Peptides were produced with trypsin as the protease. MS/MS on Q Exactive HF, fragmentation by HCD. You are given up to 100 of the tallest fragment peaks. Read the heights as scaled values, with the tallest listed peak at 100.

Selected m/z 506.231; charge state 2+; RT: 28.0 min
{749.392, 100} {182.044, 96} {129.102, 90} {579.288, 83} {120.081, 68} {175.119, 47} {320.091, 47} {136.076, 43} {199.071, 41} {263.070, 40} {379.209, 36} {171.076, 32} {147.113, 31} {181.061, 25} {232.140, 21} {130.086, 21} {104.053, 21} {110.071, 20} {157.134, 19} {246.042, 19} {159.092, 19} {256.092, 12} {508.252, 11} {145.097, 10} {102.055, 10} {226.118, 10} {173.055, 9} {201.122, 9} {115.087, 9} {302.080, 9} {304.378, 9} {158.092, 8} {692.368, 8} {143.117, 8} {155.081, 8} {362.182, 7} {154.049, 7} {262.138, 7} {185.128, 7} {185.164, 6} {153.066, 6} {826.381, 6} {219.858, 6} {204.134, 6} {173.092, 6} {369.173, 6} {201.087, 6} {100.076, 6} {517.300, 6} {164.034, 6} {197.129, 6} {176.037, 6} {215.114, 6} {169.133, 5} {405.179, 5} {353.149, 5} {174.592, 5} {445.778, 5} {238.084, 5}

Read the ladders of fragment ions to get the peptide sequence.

The precursor at m/z 506.231, charge 2+, has a neutral mass of 1010.447 Da.

Reading the y ions from the C-terminus, with water plus a proton (19.018) as the start:
y1 175.119: +156.101 = R
y2 232.140: +57.021 = G
y3 379.209: +147.069 = F
y4 508.252: +129.043 = E
y5 579.288: +71.036 = A
y6 692.368: +113.080 = L/I
y7 749.392: +57.024 = G
From the end of the y ladder to the whole peptide (MH+): 262.06 = a gap, perhaps D + M(+15.99), or M + M

The b ions, taken from the N-terminus, build up from a proton (1.007):
b2 263.070: +262.063 = a gap, perhaps D + M(+15.99), or M + M
b3 320.091: +57.021 = G

That gives (262.063 Da)GLAEFGR; these steps do not settle the rest. Each L may be isoleucine.

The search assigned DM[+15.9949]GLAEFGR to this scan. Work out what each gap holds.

262.063 = DM[+15.9949] (calculated 262.062)
Peptide mass: 1010.449 Da (calculated).

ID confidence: firm, 99%
Peak annotations: 102.055 (E immonium), 104.053 (M immonium), 120.081 (F immonium), 157.134 (internal LA-CO), 158.092 (y1-NH3), 173.092 (internal AE-CO), 175.119 (y1), 185.128 (internal LA), 199.071 (b2-CH4SO), 201.087 (internal AE), 215.114 (y2-NH3), 232.140 (y2), 256.092 (b3-CH4SO), 263.070 (b2), 302.080 (b3-H2O), 320.091 (b3), 362.182 (y3-NH3), 379.209 (y3), 405.179 (internal AEFG), 508.252 (y4), 579.288 (y5), 692.368 (y6), 749.392 (y7)